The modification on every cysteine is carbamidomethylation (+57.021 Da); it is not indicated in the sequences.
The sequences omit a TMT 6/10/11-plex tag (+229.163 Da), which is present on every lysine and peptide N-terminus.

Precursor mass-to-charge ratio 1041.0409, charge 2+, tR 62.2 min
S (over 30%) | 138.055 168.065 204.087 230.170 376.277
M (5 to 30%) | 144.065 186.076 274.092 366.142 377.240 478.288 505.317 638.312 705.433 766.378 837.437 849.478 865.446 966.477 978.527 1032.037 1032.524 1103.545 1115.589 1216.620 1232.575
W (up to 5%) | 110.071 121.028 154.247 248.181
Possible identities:
#1 FTCQVTHEGSTVEK, 0.99
Formula: C84[13C]8H147N21[15N]2O29S
Monoisotopic mass: 2080.0665 Da
Precursor mass error: +0.4 ppm
Observed mass: 2080.067 Da
Order not fixed by the main ion series: G9-S10, T11-V12
Annotated peaks: y1 at 376.277 | y2 at 505.317 | y4 at 705.433 | y6 at 849.478 | y7 at 978.527 | y8 at 1115.589 | y9 at 1216.620 | b1 at 377.240 | b2 at 478.288 | b3 at 638.312 | b4 at 766.378 | b5 at 865.446 | b6 at 966.477 | b7 at 1103.545 | b8 at 1232.575 | precursor-H2O(2+) at 1032.037 | precursor-NH3(2+) at 1032.524 | imm(H) at 110.071 | cleaved tag at 230.170

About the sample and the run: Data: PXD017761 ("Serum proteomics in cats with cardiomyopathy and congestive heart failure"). Sample from Felis catus. Sample details: material: serum. Cleaved with trypsin. The instrument was Q Exactive.